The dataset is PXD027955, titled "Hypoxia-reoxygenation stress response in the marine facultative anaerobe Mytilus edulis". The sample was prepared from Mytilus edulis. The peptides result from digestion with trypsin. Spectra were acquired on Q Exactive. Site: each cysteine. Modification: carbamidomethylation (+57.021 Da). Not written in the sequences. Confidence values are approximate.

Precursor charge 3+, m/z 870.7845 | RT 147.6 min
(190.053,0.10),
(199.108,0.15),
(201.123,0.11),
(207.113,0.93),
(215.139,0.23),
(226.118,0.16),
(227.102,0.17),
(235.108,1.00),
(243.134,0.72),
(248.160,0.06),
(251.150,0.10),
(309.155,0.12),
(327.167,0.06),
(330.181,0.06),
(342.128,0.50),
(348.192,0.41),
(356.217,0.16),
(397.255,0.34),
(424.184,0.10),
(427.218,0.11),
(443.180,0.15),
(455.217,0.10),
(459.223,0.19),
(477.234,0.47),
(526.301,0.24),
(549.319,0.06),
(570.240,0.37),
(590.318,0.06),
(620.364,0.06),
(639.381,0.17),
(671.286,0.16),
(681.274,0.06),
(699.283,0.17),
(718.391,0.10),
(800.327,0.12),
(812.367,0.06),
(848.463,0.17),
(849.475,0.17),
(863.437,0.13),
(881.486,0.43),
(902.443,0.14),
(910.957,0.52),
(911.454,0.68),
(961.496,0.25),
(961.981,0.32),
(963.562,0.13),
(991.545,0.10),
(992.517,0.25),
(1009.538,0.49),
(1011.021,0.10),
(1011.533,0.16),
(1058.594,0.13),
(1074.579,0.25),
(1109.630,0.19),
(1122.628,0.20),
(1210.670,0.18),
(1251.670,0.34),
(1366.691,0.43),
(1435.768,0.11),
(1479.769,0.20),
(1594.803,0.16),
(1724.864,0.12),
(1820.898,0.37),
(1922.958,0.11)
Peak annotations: {"397.255": "y3 +HLK", "526.301": "y4 +E", "639.381": "y5 +I", "881.486": "y7 +NQ", "1009.538": "y8 +Q", "1122.628": "y9 +I", "1251.670": "y10 +E", "1366.691": "y11 +D", "1479.769": "y12 +L", "1594.803": "y13 +D", "1820.898": "y15 +PE", "910.957": "y15 2+", "1011.021": "y17 2+ +VT", "235.108": "b2 +SF", "348.192": "b3 +L", "477.234": "b4 +E", "590.318": "b5 +I", "991.545": "y8-H2O", "992.517": "y8-NH3", "902.443": "y15-NH3 2+", "330.181": "b3-H2O", "459.223": "b4-H2O", "207.113": "a2", "199.108": "internal TP", "201.123": "internal VT", "215.139": "internal LE-CO", "227.102": "internal PE", "243.134": "internal LE", "251.150": "internal HL", "342.128": "internal PED", "356.217": "internal LEI", "427.218": "internal VTPE", "443.180": "internal TPED", "455.217": "internal PEDL", "570.240": "internal PEDLD", "699.283": "internal PEDLDE", "911.454": "y15 2+ 13C"}
Call: SFLEIVTPEDLDEIQNQIEHLK - almost certain, 99%
Chemical formula: C116H184N28O40 | Precursor mass error: +3.5 ppm | Backbone bonds with an ion: 15 of 21 | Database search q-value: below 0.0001 | Source protein: Uncharacterized protein (MEDL_44952, A0A8S3TFD8) | Position in protein: 229-250 | Organism: Mytilus edulis | Residues whose order the peaks leave open: S1-F2, V6-T7, P8-E9, N16-Q17, H20-K22